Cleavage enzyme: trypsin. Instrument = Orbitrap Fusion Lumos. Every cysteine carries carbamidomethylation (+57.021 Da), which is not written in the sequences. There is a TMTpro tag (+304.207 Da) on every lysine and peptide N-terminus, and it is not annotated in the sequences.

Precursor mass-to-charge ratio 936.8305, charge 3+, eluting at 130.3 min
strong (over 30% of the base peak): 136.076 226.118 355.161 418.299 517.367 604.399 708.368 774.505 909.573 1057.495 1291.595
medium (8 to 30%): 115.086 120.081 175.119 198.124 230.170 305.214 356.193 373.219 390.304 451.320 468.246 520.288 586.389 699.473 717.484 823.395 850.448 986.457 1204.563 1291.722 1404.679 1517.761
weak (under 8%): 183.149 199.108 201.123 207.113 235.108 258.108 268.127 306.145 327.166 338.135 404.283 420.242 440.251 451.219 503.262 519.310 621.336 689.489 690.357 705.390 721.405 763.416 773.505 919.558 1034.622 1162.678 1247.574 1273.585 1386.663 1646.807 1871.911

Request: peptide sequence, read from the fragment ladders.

The precursor is at m/z 936.8305, its charge is 3+, and its neutral mass is 2807.470 Da.

Series: y; read from: C-terminus; start: water plus a proton (19.018):
y1 175.119: +156.101 = R
y3 373.219: +198.100 = a gap consistent with P + T
y4 520.288: +147.069 = F
y5 621.336: +101.048 = T
y6 708.368: +87.032 = S
y7 823.395: +115.027 = D
y8 986.457: +163.062 = Y
y9 1057.495: +71.038 = A
y10 1204.563: +147.068 = F
y11 1291.595: +87.032 = S
y12 1404.679: +113.084 = L/I
y13 1517.761: +113.082 = L/I
y14 1646.807: +129.046 = E
y16 1871.911: +225.104 = a gap consistent with P + Q
The whole peptide (MH+) lies 936.57 above the last y ion, matching residues not identified by this step

Series: b; read from: N-terminus; start: a proton (1.007):
b1 418.299: +417.292 = L/I with the terminal +304.21
b2 517.367: +99.068 = V
b3 604.399: +87.032 = S
b4 717.484: +113.085 = L/I
b5 774.505: +57.021 = G
b7 1034.622: +260.117 = a gap consistent with L/I + M(+15.99), or P + Y
b8 1162.678: +128.056 = Q
b9 1291.722: +129.044 = E

From b 774.505, y 1871.911 and the neutral mass: 163.07 = Y
From b 1034.622, y 1871.911 and the neutral mass: 97.05 = P

Sequence with mass gaps: LVSLGYPQELLSFAYDSTF(198.100 Da)R. L is written for L/I.

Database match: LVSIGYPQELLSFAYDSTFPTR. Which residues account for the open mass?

The gap of 198.100 is PT, calculated 198.100.
Calculated mass 2807.471 Da; observed 2807.470 Da.

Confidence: near certain, 99%
Peak identities:
774.505,b5
355.161,internal PQE
1291.595,y11
708.368,y6
226.118,internal PQ
604.399,b3
1057.495,y9
418.299,b1
517.367,b2
136.076,imm(Y)
1204.563,y10
986.457,y8
373.219,y3
1404.679,y12
717.484,b4
1291.722,b9
356.193,y3-NH3
823.395,y7
468.246,internal PQEL
120.081,imm(F)
175.119,y1
699.473,b4-H2O
390.304,a1
520.288,y4
586.389,b3-H2O
305.214,tag ion
198.124,internal PQ-CO
1517.761,y13
258.108,internal QE
1646.807,y14
689.489,a4
235.108,internal SF
503.262,y4-NH3
621.336,y5
201.123,internal SI
207.113,internal SF-CO
919.558,b6-H2O
1162.678,b8
690.357,y6-H2O
1034.622,b7
1871.911,y16
199.108,internal PT
1273.585,y11-H2O
1386.663,y12-H2O
306.145,internal SFA